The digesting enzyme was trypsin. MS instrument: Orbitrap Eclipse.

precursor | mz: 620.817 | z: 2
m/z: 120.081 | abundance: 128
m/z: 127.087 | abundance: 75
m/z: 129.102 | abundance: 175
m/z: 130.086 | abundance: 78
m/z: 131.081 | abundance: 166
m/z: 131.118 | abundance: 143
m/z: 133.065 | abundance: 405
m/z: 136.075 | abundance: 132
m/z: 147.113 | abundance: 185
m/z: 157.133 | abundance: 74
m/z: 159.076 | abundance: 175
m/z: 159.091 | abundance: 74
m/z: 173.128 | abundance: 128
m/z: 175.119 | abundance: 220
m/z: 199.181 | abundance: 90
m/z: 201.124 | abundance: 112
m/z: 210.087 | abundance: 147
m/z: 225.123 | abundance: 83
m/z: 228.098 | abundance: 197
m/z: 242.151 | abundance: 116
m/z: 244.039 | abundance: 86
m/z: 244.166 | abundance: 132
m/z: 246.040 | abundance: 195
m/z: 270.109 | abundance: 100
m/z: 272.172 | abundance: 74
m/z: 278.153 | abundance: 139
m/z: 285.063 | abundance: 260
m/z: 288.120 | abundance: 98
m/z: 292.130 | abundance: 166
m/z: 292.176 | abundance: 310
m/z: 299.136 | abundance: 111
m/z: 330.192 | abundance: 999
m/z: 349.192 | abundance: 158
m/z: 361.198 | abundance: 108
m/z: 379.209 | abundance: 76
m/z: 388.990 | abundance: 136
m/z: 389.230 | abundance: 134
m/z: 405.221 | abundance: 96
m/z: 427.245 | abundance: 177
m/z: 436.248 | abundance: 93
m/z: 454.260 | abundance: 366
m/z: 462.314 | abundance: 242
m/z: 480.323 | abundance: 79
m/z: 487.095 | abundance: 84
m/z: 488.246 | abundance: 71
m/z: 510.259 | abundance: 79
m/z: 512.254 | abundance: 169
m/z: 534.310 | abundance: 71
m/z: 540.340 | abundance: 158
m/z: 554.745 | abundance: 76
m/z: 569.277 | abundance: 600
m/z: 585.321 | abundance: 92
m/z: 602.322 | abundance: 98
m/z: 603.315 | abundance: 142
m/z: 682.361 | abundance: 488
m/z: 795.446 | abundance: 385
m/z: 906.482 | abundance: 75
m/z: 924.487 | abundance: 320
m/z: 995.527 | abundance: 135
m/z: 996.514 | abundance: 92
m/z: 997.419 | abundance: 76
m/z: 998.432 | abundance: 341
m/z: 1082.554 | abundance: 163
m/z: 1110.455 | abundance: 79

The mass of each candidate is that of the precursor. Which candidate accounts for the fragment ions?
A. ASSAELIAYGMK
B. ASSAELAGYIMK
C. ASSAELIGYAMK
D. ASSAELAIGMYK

Answer: C
Count of matched b and y ions: 9 for A, 8 for B, 11 for C and 7 for D.

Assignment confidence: 99%
Matched peaks: y1 +K 147.113 | y2 +M 278.153 | y3 +A 349.192 | y4 +Y 512.254 | y5 +G 569.277 | y6 +I 682.361 | y7 +L 795.446 | y8 +E 924.487 | y9 +A 995.527 | y10 +S 1082.554 | b2 +AS 159.076 | y1-H2O 129.102 | y1-NH3 130.086 | y8-H2O 906.482 | b3-H2O 228.098 | b4-H2O 299.136 | a2 131.081 | int SAE-H2O 270.109 | int SAE 288.120 | int GYA 292.130 | imm Y 136.075